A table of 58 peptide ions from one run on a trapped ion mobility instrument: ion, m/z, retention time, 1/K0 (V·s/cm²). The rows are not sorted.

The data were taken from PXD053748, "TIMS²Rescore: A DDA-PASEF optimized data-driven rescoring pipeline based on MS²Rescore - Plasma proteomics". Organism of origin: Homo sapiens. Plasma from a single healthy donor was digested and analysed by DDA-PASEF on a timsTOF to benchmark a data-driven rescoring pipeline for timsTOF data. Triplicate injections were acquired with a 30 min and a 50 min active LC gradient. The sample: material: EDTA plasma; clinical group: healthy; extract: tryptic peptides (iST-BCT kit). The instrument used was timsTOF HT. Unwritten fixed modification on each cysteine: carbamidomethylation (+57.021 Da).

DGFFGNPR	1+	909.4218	21.0	1.270
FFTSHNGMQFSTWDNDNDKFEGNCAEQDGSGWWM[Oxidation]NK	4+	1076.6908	28.1	0.957
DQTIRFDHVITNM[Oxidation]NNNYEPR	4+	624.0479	22.0	0.940
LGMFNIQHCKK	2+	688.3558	17.6	1.002
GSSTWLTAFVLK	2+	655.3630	32.4	0.970
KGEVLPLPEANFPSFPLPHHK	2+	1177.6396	29.7	1.260
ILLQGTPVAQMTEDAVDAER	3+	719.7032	31.2	0.954
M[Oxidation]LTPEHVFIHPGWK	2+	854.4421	23.5	1.103
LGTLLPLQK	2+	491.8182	26.4	0.818
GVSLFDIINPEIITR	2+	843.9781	33.6	1.073
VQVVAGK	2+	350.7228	10.7	0.735
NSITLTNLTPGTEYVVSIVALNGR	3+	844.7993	32.8	1.090
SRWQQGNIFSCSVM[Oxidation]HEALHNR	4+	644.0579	20.3	0.870
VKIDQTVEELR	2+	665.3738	20.0	0.975
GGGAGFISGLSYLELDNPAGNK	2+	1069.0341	31.9	1.214
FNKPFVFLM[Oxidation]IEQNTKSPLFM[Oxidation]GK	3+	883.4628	30.8	1.013
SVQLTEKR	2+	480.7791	10.1	0.815
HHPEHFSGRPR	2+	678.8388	6.9	0.928
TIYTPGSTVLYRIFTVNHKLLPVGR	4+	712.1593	31.5	0.998
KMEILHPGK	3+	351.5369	13.4	0.730
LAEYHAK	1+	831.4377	8.4	1.198
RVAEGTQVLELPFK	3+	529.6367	27.3	0.827
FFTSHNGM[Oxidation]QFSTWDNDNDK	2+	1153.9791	22.0	1.207
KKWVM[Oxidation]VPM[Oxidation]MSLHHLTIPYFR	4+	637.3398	27.8	0.925
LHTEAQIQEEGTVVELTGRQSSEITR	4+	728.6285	22.8	0.957
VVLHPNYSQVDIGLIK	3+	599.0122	26.9	0.894
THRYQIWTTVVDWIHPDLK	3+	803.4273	31.4	1.021
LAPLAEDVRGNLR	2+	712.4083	21.4	1.016
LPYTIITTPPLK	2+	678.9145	29.9	1.010
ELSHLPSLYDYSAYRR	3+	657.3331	24.5	0.915
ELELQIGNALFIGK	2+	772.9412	32.2	1.050
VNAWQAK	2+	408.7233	12.9	0.753
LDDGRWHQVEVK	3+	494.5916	16.2	0.797
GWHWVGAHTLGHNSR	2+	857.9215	17.4	1.128
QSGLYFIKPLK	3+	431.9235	25.4	0.765
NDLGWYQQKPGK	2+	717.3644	17.5	0.995
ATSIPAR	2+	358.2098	10.7	0.699
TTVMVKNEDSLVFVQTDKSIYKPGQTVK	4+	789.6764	24.0	1.012
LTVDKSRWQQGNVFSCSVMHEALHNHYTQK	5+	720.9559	23.5	0.970
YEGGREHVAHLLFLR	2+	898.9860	22.5	1.097
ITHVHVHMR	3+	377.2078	9.8	0.711
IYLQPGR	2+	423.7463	16.5	0.776
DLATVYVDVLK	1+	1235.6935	31.5	1.263
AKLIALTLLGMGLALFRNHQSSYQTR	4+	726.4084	33.3	0.952
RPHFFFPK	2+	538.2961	19.6	0.910
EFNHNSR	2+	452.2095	5.4	0.779
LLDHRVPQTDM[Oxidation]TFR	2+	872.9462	17.4	1.101
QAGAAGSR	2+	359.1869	0.1	0.693
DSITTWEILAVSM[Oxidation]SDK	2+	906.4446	31.7	1.109
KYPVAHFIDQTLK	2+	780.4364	22.5	1.042
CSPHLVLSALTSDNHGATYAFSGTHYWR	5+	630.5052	27.7	0.940
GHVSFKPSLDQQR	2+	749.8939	15.4	1.004
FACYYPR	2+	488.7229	18.2	0.841
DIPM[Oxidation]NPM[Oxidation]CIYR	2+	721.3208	20.9	0.941
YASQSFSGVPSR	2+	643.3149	17.2	0.904
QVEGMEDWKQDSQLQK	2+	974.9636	19.3	1.159
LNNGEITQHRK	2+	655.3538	8.2	0.934
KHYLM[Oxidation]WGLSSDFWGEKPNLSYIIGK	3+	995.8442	31.3	1.059